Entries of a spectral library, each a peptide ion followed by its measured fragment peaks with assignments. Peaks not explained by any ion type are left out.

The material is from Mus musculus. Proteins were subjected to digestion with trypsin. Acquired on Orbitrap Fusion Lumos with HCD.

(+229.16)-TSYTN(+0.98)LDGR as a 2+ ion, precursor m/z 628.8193
136.076;12.2(immonium Y)  158.092;10.2(y1-17)  175.119;17.7(y1)  215.114;10.7(y2-17)  230.170;25.3(cleaved tag)
232.140;100.0(y2)  303.223;7.2(a1)  330.141;6.6(y3-17)  331.218;10.4(b1)  347.168;3.8(y3)
418.250;13.4(b2)  460.251;51.6(y4)  553.318;7.4(a3)  557.268;4.1(y5-18)  558.252;4.4(y5-17)
575.278;10.3(y5)  581.313;15.2(b3)  619.814;5.8(p-18^2)  654.365;4.8(a4)  676.326;3.6(y6)
682.360;12.9(b4)  797.387;61.2(b5)  839.386;3.8(y7)  910.468;7.2(b6)  926.419;8.3(y8)
1025.496;26.1(b7)
How sure: confident, 99%

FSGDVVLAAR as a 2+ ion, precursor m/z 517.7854
120.081;100.0(immonium F)  145.061;1.6(SG internal)  158.092;3.9(y1-17)  171.149;1.4(VV-28 internal)  175.119;16.2(y1)
185.128;1.8(LA internal)  185.165;1.4(VL-28 internal)  199.144;2.1(VV internal)  207.113;31.3(a2)  213.160;2.1(VL internal)
217.097;5.9(b2-18)  229.130;5.7(y2-17)  235.108;10.1(b2)  246.156;3.3(y2)  260.088;12.8(SGD internal)
272.124;5.6(GDV internal)  274.119;4.2(b3-18)  284.197;2.2(VLA internal)  300.167;7.0(y3-17)  312.228;1.6(VVL internal)
314.171;1.8(DVV internal)  317.193;9.3(y3)  359.156;5.3(SGDV internal)  371.193;4.8(GDVV internal)  389.146;1.5(b4-18)
407.156;5.9(b4)  413.251;4.8(y4-17)  430.277;23.9(y4)  512.319;1.7(y5-17)  529.346;38.0(y5)
628.414;41.4(y6)  743.441;12.4(y7)  782.452;1.3(y8-18)  800.462;62.7(y8)  869.483;6.3(y9-18)
887.494;62.5(y9)
How sure: confident, 99%

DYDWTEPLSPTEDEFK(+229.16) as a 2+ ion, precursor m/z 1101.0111
136.076;12.5(immonium Y)  159.092;49.8(immonium W)  173.128;3.9(LS-28 internal)  183.149;14.2(PL-28 internal)  199.108;3.6(PT internal)
201.123;4.4(LS internal)  203.103;4.4(TE-28 internal)  211.144;11.8(PL internal)  213.087;5.1(TE-18 internal)  230.170;26.2(cleaved tag)
231.097;6.9(TE internal)  245.077;3.9(ED internal)  251.103;48.4(a2)  274.119;13.8(DW-28 internal)  279.098;30.7(b2)
280.166;3.5(PLS-18 internal)  298.176;11.6(PLS internal)  302.114;10.4(DW internal)  328.114;4.1(TED-18 internal)  346.125;6.1(TED internal)
376.114;3.6(b3-18)  376.276;39.4(y1)  394.125;29.9(b3)  443.177;6.8(PTED internal)  523.344;39.5(y2)
580.203;4.5(b4)  634.377;8.7(y3-18)  652.387;46.3(y3)  663.239;4.2(b5-18)  767.414;31.0(y4)
878.444;5.7(y5-18)  896.456;17.2(y5)  997.504;15.0(y6)  1076.545;6.7(y7-18)  1094.556;100.0(y7)
1163.577;6.9(y8-18)  1181.588;47.4(y8)  1294.673;10.4(y9)  1373.711;5.6(y10-18)  1391.724;78.5(y10)
1502.757;6.0(y11-18)  1520.765;5.1(y11)  1621.818;4.1(y12)
How sure: confident, 99%